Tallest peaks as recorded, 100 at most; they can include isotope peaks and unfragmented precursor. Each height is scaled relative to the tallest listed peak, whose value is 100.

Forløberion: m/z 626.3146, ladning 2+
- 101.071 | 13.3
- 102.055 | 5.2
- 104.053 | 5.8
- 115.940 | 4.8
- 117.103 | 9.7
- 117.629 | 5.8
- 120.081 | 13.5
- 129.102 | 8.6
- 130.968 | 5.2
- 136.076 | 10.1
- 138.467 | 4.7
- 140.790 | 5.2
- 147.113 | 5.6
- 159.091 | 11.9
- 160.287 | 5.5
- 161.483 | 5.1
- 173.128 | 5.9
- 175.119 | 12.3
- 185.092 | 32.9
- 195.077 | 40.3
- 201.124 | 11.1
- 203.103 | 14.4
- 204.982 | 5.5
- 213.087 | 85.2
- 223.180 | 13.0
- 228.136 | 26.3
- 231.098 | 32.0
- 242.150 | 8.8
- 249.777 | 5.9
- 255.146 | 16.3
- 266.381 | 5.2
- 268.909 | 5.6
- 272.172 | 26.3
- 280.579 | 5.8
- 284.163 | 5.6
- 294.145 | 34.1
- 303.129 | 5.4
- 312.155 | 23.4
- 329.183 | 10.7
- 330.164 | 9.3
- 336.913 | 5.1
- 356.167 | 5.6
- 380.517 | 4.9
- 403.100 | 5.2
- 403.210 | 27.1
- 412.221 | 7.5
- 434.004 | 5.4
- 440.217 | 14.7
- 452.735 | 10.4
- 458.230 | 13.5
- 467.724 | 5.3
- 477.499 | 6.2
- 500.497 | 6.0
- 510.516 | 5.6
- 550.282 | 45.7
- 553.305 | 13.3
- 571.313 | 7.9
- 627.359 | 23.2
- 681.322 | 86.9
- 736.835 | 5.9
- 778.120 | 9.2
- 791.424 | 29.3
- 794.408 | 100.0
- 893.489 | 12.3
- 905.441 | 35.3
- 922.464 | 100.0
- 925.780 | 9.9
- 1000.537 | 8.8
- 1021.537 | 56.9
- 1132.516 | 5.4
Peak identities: 175.119 [y1] | 272.172 [y2] | 403.210 [y3] | 550.282 [y4] | 681.322 [y5] | 794.408 [y6] | 922.464 [y7] | 1021.537 [y8] | 231.098 [b2] | 330.164 [b3] | 458.230 [b4] | 571.313 [b5] | 255.146 [y2-NH3] | 905.441 [y7-NH3] | 213.087 [b2-H2O] | 312.155 [b3-H2O] | 440.217 [b4-H2O] | 553.305 [b5-H2O] | 102.055 [a1] | 203.103 [a2] | 173.128 [internal TV-CO] | 201.124 [internal TV] | 228.136 [internal VQ] | 242.150 [internal QL] | 329.183 [internal TVQ] | 101.071 [immonium Q] | 104.053 [immonium M] | 120.081 [immonium F]
Best match: (ac)-STVQLMFMPR
Conf.: 99%
Also possible: none close
PTMs: acetylation on the N-terminus | Measured neutral mass: 1250.615 Da

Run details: Taxonomy: Homo sapiens. Digestion of the proteins employed trypsin. Ions fragmented via HCD.